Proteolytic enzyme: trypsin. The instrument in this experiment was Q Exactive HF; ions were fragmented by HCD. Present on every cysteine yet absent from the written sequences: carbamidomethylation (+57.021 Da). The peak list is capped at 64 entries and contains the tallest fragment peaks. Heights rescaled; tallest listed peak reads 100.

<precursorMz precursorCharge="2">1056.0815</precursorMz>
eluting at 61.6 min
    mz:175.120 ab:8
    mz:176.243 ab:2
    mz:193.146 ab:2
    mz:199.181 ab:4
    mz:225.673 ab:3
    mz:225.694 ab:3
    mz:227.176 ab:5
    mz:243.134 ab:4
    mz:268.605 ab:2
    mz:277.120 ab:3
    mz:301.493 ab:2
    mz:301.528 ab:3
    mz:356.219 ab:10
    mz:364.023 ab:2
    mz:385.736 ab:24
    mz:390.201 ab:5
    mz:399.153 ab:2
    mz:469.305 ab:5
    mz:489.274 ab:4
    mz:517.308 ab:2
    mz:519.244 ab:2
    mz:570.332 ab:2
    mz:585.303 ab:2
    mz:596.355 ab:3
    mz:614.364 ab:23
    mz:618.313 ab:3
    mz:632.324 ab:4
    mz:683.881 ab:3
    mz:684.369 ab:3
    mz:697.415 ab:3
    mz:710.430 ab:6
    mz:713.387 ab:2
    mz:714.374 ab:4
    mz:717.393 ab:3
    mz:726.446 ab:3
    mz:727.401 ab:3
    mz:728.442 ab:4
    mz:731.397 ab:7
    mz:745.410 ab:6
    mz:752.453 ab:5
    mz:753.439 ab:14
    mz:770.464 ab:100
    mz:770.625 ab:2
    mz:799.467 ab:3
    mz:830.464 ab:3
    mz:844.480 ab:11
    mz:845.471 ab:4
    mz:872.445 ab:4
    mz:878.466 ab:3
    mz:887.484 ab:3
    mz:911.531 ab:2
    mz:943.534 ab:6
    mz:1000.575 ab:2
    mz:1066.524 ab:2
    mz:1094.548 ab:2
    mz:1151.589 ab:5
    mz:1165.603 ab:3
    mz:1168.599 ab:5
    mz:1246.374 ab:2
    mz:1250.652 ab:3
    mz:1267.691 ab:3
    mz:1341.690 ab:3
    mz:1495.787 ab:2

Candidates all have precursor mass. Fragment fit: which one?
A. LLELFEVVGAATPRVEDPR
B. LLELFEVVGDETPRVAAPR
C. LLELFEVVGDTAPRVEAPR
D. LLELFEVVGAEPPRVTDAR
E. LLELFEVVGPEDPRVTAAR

Answer: E

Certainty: 99%
Annotated peaks:
- y1, 175.120
- y5, 517.308
- y7, 770.464
- y11, 1168.599
- y12, 1267.691
- y13²⁺, 683.881
- y14, 1495.787
- y16²⁺, 878.466
- b2, 227.176
- b3, 356.219
- b4, 469.305
- b6, 745.410
- b7, 844.480
- b8, 943.534
- b9, 1000.575
- b12, 1341.690
- y7-H2O, 752.453
- y7-NH3, 753.439
- y10-NH3, 1094.548
- y11-NH3, 1151.589
- y12-NH3, 1250.652
- b6-H2O, 727.401
- a2, 199.181
- int LE, 243.134
- int FE, 277.120
- int ELF, 390.201
- int GPED, 399.153
- int LFEV, 489.274
- int ELFE, 519.244
- int PRVTAA, 596.355